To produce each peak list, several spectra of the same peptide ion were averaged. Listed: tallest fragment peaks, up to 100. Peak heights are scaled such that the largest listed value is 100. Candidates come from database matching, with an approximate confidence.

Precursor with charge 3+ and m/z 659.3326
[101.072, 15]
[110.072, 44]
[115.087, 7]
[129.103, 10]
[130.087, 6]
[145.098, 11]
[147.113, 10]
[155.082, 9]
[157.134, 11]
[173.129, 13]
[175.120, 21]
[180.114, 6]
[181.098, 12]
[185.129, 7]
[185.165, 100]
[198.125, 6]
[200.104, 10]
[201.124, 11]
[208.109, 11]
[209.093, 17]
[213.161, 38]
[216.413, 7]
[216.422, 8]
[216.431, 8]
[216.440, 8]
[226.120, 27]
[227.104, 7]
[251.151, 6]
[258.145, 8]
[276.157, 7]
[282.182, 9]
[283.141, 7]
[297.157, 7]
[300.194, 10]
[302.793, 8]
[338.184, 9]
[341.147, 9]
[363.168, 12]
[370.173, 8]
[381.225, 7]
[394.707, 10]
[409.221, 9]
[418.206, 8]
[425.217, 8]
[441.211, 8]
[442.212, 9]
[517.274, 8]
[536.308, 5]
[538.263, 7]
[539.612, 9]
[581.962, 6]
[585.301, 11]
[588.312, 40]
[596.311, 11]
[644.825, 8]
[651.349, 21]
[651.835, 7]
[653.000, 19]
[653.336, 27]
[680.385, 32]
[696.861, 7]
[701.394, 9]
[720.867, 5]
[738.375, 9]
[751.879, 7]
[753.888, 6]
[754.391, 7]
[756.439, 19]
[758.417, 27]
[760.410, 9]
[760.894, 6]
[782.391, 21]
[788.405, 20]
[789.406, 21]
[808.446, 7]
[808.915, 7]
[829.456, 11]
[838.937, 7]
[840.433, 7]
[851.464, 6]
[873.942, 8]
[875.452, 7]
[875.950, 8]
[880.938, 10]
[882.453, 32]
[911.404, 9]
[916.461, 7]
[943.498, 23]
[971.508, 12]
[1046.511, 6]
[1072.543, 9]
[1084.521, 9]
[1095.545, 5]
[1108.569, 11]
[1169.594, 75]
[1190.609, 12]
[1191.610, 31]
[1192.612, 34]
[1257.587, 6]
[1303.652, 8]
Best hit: QPATASLHPEN[Deamidated]AGIAVNER
Match confidence: 0.65
Other contenders: Q[Deamidated]PATASLHPENAGIAVNER - 0.35
Too few site-determining ions to place the modification firmly.
From protein: Probable pyridine nucleotide-disulfide oxidoreductase RclA (rclA, P77212) | Protein positions: 253-271 | Organism: Escherichia coli
Peaks accounted for under the best match:
110.072,Imm-H
588.312,y5
653.336,precursor-H2O 3+
758.417,y7
226.120,b2
175.120,y1
651.349,b7-H2O
788.405,b8-H2O
209.093,b2-NH3
101.072,a1
208.109,b2-H2O
829.456,y8
394.707,b8-H2O 2+
338.184,internal-SLH
701.394,y6
409.221,internal-ASLH
875.950,y17 2+
418.206,y3
517.274,y4
754.391,y14 2+
538.263,b6-H2O
297.157,b3
840.433,y16 2+
198.125,a2
1257.587,b13-H2O

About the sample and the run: Species: Escherichia coli. For these spectra the fragmentation method was HCD.